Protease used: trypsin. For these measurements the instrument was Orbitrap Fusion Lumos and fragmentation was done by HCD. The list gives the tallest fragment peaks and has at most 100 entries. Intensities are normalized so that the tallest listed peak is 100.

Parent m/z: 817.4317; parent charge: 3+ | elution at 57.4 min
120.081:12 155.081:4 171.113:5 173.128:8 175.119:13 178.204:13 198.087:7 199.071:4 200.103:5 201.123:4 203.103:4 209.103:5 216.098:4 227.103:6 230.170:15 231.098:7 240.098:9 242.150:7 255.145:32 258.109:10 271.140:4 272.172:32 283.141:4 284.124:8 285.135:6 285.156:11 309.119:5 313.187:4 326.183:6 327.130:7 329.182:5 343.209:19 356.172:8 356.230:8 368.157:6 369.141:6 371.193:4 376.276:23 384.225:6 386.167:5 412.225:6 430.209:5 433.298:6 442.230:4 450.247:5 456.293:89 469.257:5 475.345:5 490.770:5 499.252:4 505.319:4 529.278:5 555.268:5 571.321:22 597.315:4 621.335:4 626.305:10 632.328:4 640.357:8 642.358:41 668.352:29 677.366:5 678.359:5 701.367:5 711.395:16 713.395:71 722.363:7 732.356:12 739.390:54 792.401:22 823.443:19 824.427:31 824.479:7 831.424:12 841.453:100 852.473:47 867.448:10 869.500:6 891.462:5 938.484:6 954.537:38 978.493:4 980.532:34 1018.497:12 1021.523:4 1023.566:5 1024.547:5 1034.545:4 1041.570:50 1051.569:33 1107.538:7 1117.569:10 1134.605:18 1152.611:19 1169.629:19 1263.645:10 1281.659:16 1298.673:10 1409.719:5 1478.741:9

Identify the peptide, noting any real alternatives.
- LGNVFHAIQATEQSIQAADLAPR (confidence 0.99)

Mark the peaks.
175.12 y1, 272.17 y2, 343.21 y3, 456.29 y4, 571.32 y5, 642.36 y6, 713.40 y7, 841.45 y8, 954.54 y9, 1041.57 y10, 1169.63 y11, 1298.67 y12, 171.11 b2, 285.16 b3, 384.23 b4, 668.35 b6, 739.39 b7, 852.47 b8, 980.53 b9, 490.77 b9^2, 1051.57 b10, 1152.61 b11, 1281.66 b12, 1409.72 b13, 255.15 y2-NH3, 326.18 y3-NH3, 823.44 y8-H2O, 824.43 y8-NH3, 412.23 y8-H2O^2, 469.26 y9-NH3^2, 1023.57 y10-H2O, 1024.55 y10-NH3, 722.36 b7-NH3, 1034.55 b10-NH3, 1134.61 b11-H2O, 1263.65 b12-H2O, 632.33 b12-H2O^2, 1478.74 b14-H2O, 356.23 a4, 640.36 a6, 711.40 a7, 824.48 a8, 173.13 int. SI-CO, 198.09 int. QS-H2O, 200.10 int. QA, 201.12 int. SI, 203.10 int. TE-CO, 209.10 int. HA, 216.10 int. QS, 231.10 int. TE, 240.10 int. EQ-H2O, 242.15 int. IQ, 258.11 int. EQ, 271.14 int. GNV, 285.14 int. FH, 313.19 int. AIQ, 329.18 int. QSI, 356.17 int. FHA, 371.19 int. AADL, 386.17 int. QAAD, 450.25 int. HAIQ, 120.08 Imm-F

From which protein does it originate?
Peroxisomal membrane protein 11A (Pex11a, Q9Z211), residues 61 to 83.

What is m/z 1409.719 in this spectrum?
The peak at m/z 1409.719 belongs to b13, i.e. the first 13 residues (LGNVFHAIQATEQ), charge 1+.

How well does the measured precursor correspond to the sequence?
That is an error of +0.8 ppm, since the calculated m/z is 817.4311.

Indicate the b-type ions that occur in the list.
b2, b3, b4, b6, b7, b8, b9, b10, b11, b12 and b13.